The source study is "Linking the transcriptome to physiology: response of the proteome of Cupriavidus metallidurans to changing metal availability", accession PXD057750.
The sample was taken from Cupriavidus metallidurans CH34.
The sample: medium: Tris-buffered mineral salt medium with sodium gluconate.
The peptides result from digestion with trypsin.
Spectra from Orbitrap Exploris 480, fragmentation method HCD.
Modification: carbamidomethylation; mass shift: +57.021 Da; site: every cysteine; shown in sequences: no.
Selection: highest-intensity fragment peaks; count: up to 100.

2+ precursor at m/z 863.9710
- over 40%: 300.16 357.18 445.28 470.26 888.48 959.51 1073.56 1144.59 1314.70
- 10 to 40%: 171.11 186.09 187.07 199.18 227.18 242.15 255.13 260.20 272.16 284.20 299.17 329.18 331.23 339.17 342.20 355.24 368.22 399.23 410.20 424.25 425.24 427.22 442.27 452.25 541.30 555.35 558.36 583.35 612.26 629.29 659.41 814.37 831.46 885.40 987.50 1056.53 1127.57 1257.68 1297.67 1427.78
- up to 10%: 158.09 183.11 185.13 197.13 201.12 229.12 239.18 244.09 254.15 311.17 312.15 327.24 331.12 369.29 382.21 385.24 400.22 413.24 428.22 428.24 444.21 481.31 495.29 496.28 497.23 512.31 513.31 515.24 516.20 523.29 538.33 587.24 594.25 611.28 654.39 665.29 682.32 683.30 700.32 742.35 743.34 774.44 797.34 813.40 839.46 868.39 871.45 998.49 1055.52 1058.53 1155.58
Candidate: ADILGLANAGGDTINAIK
Certainty: almost certain
PTMs: none; Theoretical neutral mass: 1725.9261 Da; Mass error: +0.8 ppm; Intensity explained: 71%; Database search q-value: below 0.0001; Protein: ABC-type transporter, periplasmic component (Rmet_3518, Q1LHI6); Species: Cupriavidus metallidurans; Observed mass: 1725.927 Da; Order not shown by the fragments: A1-D2, I17-K18
What each peak is: 260.20 y2 | 331.23 y3 | 445.28 y4 | 558.36 y5 | 659.41 y6 | 774.44 y7 | 831.46 y8 | 888.48 y9 | 959.51 y10 | 1073.56 y11 | 1144.59 y12 | 1257.68 y13 | 1314.70 y14 | 1427.78 y15 | 187.07 b2 | 300.16 b3 | 413.24 b4 | 470.26 b5 | 583.35 b6 | 654.39 b7 | 839.46 b9 | 871.45 y9-17 | 1056.53 y11-17 | 1127.57 y12-17 | 1297.67 y14-17 | 452.25 b5-18 | 272.16 a3 | 385.24 a4 | 442.27 a5 | 555.35 a6 | 158.09 int AN-28 | 171.11 int LG | 185.13 int LA | 186.09 int AN | 199.18 int IL-28 | 201.12 int DI-28 | 227.18 int IL | 229.12 int DI | 242.15 int GLA | 284.20 int ILG | 299.17 int LAN | 311.17 int TIN-18 | 329.18 int TIN | 331.12 int GGDT | 342.20 int DIL | 355.24 int LGLA | 399.23 int DILG | 444.21 int DTIN